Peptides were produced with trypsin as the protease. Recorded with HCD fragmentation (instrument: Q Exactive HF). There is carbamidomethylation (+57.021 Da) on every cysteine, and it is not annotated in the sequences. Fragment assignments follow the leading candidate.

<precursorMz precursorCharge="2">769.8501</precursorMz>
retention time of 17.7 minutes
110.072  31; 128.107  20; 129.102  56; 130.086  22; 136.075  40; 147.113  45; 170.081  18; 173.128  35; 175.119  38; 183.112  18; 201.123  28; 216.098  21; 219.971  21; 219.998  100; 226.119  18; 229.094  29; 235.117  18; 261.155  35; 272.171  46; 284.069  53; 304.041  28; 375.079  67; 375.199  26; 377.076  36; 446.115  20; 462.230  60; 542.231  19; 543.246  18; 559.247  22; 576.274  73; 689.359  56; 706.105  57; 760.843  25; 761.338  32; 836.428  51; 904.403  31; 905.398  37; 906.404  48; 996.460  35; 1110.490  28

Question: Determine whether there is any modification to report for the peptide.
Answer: No modification to report.

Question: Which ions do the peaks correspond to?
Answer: 147.113: y1 +K, 261.155: y2 +N, 375.199: y3 +N, 462.230: y4 +S, 576.274: y5 +N, 689.359: y6 +L, 836.428: y7 +F, 996.460: y8 +C, 1110.490: y9 +N, 201.123: b2 +VT, 543.246: b5 +NNN, 129.102: y1-H2O, 130.086: y1-NH3, 559.247: y5-NH3, 183.112: b2-H2O, 173.128: a2, 760.843: parent-H2O++, 761.338: parent-NH3++, 216.098: int TN, 229.094: int NN

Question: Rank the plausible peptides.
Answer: VTNNNCFLNSNNK [good]

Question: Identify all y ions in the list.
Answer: y1, y2, y3, y4, y5, y6, y7, y8 and y9.